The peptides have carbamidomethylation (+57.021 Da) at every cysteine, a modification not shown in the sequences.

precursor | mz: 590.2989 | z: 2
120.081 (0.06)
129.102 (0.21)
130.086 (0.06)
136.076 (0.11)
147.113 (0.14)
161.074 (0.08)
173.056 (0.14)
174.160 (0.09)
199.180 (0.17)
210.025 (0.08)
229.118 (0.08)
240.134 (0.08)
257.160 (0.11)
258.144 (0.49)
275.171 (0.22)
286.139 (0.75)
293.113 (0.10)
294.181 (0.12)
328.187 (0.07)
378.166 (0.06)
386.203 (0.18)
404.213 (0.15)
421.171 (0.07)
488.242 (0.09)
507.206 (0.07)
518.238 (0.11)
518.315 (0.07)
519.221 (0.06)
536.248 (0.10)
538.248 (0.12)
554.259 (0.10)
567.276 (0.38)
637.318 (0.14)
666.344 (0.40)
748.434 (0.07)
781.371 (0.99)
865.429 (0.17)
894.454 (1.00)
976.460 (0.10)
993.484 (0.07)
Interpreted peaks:
| m/z | ion |
|---|---|
| 147.11 | y1 +K |
| 275.17 | y2 +Q |
| 404.21 | y3 +E |
| 567.28 | y4 +Y |
| 666.34 | y5 +V |
| 781.37 | y6 +D |
| 894.45 | y7 +L |
| 173.06 | b2 +DG |
| 286.14 | b3 +L |
| 129.10 | y1-H2O |
| 130.09 | y1-NH3 |
| 257.16 | y2-H2O |
| 386.20 | y3-H2O |
| 258.14 | a3 |
| 229.12 | internal LD |
| 293.11 | internal YE |
| 328.19 | internal LDV |
| 378.17 | internal DVY |
| 421.17 | internal YEQ |
| 507.21 | internal DVYE |
| 136.08 | imm Y |
Proposed sequence: DGLLDVYEQK (99%)
Elemental formula: C52H82N12O19; Calculated mass: 1178.5819 Da; Mass error: +1.1 ppm; Bonds covered: 8 of 9; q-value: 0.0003; Source protein: Acetyl-CoA acetyltransferase (ERG10, A0A1D8PH52); Location: 148-157
Probable second peptide in the scan: GMQDLVEDFK, 2+, precursor 591.28. Ions: y2 294.18, y4 538.25, y5 637.32, y7 865.43, y8 993.48

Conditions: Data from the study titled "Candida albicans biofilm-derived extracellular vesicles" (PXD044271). In terms of species, the sample is from Candida albicans. Experimental condition: strain: SC5314; material: biofilm-derived extracellular vesicles; medium: RPMI 1640 with HEPES; time: 48 h biofilm growth. The digest was prepared with trypsin. Instrument for these spectra: Q Exactive HF.